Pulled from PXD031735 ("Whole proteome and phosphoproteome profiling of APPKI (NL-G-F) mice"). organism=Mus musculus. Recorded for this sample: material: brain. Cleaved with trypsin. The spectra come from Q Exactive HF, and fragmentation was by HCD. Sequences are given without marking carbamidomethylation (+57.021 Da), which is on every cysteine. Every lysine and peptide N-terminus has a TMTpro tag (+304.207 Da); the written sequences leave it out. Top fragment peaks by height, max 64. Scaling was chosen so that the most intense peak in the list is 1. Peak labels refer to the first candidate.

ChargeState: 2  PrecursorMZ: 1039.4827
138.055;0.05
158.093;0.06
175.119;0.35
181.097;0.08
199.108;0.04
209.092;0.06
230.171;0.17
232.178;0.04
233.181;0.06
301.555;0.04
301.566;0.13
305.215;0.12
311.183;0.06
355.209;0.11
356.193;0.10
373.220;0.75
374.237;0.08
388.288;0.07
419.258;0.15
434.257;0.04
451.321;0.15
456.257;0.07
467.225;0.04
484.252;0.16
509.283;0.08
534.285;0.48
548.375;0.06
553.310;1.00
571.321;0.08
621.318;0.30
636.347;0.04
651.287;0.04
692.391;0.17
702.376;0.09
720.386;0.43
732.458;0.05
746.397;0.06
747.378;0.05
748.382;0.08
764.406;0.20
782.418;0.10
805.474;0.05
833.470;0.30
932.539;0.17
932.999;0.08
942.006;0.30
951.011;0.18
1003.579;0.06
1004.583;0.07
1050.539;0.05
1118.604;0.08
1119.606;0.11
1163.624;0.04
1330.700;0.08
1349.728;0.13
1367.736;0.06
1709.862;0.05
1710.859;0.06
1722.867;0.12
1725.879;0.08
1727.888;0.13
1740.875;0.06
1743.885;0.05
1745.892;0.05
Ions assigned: 175.12: y1 +R, 373.22: y3 +PT, 651.29: y5 +PT[Phospho], 419.26: b1 +N, 534.29: b2 +D, 621.32: b3 +S, 720.39: b4 +V, 833.47: b5 +I, 932.54: b6 +V, 1003.58: b7 +A, 1118.60: b8 +D, 158.09: y1-NH3, 355.21: y3-H2O, 356.19: y3-NH3, 456.26: y4-H3PO4, 553.31: y5-H3PO4, 702.38: b4-H2O, 692.39: a4, 805.47: a5, 181.10: internal PT-H2O, 199.11: internal PT, 305.22: whole tag, 1004.58: b7 M+1, 1119.61: b8 M+1
Rank 1: NDSVIVADQT[Phospho]PT[Phospho]PTR
Confidence: firm
Other contenders: none found
Elemental formula: C75[13C]7H139N21[15N]2O35P2
Error: +2.6 ppm
Bond coverage: 11 of 14
Observed mass: 2076.951 Da
Residues whose order the peaks leave open: Q9-T10, P11-T12, P13-T14